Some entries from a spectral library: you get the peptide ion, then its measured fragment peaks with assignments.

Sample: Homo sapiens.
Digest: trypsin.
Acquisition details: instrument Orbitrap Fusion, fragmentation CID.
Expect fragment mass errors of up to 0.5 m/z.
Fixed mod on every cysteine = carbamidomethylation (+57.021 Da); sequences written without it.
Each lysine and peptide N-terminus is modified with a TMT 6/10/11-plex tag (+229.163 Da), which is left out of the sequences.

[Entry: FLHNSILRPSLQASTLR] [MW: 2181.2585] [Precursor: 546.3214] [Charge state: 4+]
m/z & I & assignment \\
230.1 & 13.4 &  \\
300.2 & 7.7 &  \\
314.3 & 21.1 & b3++ \\
315.2 & 7.9 &  \\
343.1 & 14.0 &  \\
371.2 & 37.5 & b4++ \\
376.3 & 10.6 &  \\
400.7 & 7.7 &  \\
405.7 & 10.5 &  \\
414.7 & 20.2 & b5++ or y11+++ \\
415.3 & 8.3 &  \\
448.5 & 5.3 &  \\
462.0 & 5.3 &  \\
462.6 & 5.0 &  \\
476.2 & 5.7 & y4 \\
482.1 & 5.2 &  \\
490.3 & 41.4 & b2 \\
503.5 & 6.8 &  \\
514.5 & 63.1 &  \\
528.3 & 7.5 &  \\
530.6 & 6.5 &  \\
531.2 & 7.5 &  \\
536.8 & 8.5 &  \\
537.7 & 32.2 &  \\
538.4 & 9.8 &  \\
539.1 & 5.3 &  \\
540.6 & 19.8 &  \\
541.9 & 100.0 & precursor-H2O++++ \\
542.6 & 10.3 &  \\
563.8 & 5.3 &  \\
564.7 & 6.6 & y10++ \\
567.9 & 14.7 &  \\
592.9 & 6.8 &  \\
603.3 & 18.1 &  \\
621.5 & 39.9 & y11++ \\
622.6 & 8.0 &  \\
627.3 & 13.7 & b3 \\
631.3 & 16.6 &  \\
634.8 & 5.5 &  \\
675.3 & 7.4 & y6 \\
678.1 & 40.0 & y12++ \\
698.2 & 5.8 &  \\
709.8 & 5.0 &  \\
721.6 & 48.3 & y13++ \\
722.3 & 9.3 &  \\
740.4 & 6.1 &  \\
741.1 & 11.3 & b4 \\
746.2 & 8.7 &  \\
749.1 & 9.1 &  \\
750.4 & 26.6 &  \\
754.5 & 7.9 & b11++ \\
769.9 & 13.0 &  \\
778.6 & 49.5 & y14++ \\
779.5 & 6.4 &  \\
782.6 & 10.5 &  \\
818.8 & 5.4 &  \\
863.4 & 9.7 &  \\
912.4 & 4.9 &  \\
934.4 & 8.9 &  \\
935.5 & 12.8 &  \\
936.5 & 9.3 &  \\
937.5 & 23.0 &  \\
938.5 & 9.1 &  \\
1202.3 & 4.9 &  \\
//
Confidence: 99%